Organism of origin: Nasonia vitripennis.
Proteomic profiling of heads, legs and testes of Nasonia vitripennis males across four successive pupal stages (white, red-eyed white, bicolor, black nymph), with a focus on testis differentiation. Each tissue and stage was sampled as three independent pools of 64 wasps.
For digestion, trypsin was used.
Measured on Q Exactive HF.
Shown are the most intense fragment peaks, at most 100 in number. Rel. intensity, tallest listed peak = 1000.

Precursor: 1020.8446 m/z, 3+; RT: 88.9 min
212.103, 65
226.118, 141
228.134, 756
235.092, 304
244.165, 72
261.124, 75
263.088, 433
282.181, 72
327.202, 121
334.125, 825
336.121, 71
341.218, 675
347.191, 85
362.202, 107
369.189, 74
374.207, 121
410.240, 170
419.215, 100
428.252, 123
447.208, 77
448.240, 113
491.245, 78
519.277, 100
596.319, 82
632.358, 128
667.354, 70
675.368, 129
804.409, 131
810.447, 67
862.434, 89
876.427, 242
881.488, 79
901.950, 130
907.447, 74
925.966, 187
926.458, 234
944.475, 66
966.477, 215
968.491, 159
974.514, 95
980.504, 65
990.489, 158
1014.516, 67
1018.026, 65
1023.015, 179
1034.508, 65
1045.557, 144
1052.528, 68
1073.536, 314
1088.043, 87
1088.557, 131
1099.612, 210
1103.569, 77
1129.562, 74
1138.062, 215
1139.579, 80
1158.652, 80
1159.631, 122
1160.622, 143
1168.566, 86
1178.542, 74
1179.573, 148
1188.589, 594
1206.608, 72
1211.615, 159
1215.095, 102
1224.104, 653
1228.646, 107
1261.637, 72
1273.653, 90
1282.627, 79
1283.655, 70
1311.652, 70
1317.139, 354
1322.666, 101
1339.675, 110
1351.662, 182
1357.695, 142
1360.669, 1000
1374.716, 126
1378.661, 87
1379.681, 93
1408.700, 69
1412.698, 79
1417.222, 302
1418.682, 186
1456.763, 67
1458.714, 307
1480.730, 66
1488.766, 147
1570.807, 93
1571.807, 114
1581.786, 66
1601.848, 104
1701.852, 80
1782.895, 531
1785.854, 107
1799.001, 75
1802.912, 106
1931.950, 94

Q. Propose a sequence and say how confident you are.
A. NLISWATETLETMNVEEPVRDIATAEK
Estimated probability: 0.99

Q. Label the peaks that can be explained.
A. b2+ at 228.134 | b3+ at 341.218 | y3+ at 347.191 | b4-H2O+ at 410.240 | b4+ at 428.252 | y4+ at 448.240 | y5+ at 519.277 | b5-H2O+ at 596.319 | y6+ at 632.358 | b6-H2O+ at 667.354 | y16++ at 901.950 | y24+++ at 907.447 | y17++ at 966.477 | y18-NH3++ at 1014.516 | y18++ at 1023.015 | y19++ at 1073.536 | y10+ at 1099.612 | y20-NH3++ at 1129.562 | y20++ at 1138.062 | y21-H2O++ at 1179.573 | y21++ at 1188.589 | y11-NH3+ at 1211.615 | b21++ at 1215.095 | y22++ at 1224.104 | y11+ at 1228.646 | y23++ at 1317.139 | y12-H2O+ at 1339.675 | y24-H2O++ at 1351.662 | y12+ at 1357.695 | y24++ at 1360.669 | y25-NH3++ at 1408.700 | y13+ at 1456.763 | y14+ at 1570.807 | y14+ isotope at 1571.807 | y15+ at 1701.852 | y16-NH3+ at 1785.854 | y16+ at 1802.912 | y17+ at 1931.950